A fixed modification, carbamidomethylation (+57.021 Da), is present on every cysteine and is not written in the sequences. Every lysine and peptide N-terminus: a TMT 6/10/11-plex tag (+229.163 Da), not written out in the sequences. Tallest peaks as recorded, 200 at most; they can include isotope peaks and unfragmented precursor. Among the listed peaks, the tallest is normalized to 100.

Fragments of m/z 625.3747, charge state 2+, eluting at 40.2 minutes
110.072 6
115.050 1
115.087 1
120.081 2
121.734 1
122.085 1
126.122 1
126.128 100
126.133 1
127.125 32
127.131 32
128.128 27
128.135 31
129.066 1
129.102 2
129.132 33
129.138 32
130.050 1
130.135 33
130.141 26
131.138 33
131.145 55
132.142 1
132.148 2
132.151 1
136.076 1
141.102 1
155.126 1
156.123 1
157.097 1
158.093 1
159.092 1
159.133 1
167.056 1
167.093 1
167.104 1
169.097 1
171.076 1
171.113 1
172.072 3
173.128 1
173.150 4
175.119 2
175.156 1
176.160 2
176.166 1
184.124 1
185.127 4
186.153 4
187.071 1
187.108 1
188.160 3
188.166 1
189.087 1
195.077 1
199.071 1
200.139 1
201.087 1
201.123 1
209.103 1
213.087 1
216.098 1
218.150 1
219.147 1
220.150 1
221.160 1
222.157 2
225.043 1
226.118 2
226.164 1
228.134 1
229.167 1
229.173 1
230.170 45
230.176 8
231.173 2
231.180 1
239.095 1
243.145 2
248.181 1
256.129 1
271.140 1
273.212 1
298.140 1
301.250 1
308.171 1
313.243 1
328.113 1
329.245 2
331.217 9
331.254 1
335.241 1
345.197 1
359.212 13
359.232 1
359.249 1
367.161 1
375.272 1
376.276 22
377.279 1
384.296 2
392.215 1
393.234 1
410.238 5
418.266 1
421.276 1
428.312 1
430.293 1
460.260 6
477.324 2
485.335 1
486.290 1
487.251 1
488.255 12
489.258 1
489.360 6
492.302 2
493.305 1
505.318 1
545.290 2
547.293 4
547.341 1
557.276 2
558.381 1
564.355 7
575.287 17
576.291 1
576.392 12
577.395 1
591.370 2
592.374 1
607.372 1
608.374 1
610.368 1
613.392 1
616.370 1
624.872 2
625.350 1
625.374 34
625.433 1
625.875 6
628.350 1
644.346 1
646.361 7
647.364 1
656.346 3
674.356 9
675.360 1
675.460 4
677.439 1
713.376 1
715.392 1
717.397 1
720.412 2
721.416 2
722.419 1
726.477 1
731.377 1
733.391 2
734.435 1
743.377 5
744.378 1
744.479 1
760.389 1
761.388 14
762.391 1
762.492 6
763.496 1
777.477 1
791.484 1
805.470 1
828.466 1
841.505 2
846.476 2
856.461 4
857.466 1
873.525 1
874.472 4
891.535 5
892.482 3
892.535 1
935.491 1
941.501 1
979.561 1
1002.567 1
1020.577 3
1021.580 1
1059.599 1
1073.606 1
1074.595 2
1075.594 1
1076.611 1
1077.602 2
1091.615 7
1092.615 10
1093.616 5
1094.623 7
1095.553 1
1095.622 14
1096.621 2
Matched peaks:
ion	m/z
reporter	126.122
reporter	126.128
reporter	126.133
reporter	127.125
reporter	127.131
reporter	128.128
reporter	128.135
reporter	129.132
reporter	129.138
reporter	130.135
reporter	130.141
reporter	131.138
reporter	131.145
reporter 13C	132.142
reporter 13C	132.148
SV-18 internal	169.097
SL-28 internal	173.128
SV internal	187.108
SL internal	201.123
whole tag	230.170
whole tag 13C	231.173
a1	331.217
b1	359.212
y1-17	359.249
y1	376.276
y1 13C	377.279
a2	460.260
b2	488.255
b2 13C	489.258
y2	489.360
a3	547.293
b3-18	557.276
y3-18	558.381
b3	575.287
b3 13C	576.291
y3	576.392
y3 13C	577.395
p-18^2	616.370
p^2	625.374
p^2 13C	625.875
a4	646.361
a4 13C	647.364
b4-18	656.346
b4	674.356
b4 13C	675.360
y4	675.460
a5	733.391
b5-18	743.377
b5-18 13C	744.378
y5-18	744.479
b5	761.388
b5 13C	762.391
y5	762.492
y5 13C	763.496
a6	846.476
b6-18	856.461
b6-18 13C	857.466
y6-18	873.525
b6	874.472
y6	891.535
y6 13C	892.535
Best candidate: EESVSLK 0.99
Calculated mass: 1248.7331 Da
Intensity explained: 77%
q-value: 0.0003
Species: Homo sapiens
Measured neutral mass: 1248.735 Da

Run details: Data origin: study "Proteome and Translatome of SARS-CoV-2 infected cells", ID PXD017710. The sample is from Homo sapiens. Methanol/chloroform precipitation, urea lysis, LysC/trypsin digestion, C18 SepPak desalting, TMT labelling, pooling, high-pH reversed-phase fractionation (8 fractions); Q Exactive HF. Sample conditions: run type: fraction series; material: cells; fraction: 3. Proteolysis was carried out with trypsin. Run on Q Exactive HF, fragmented with HCD.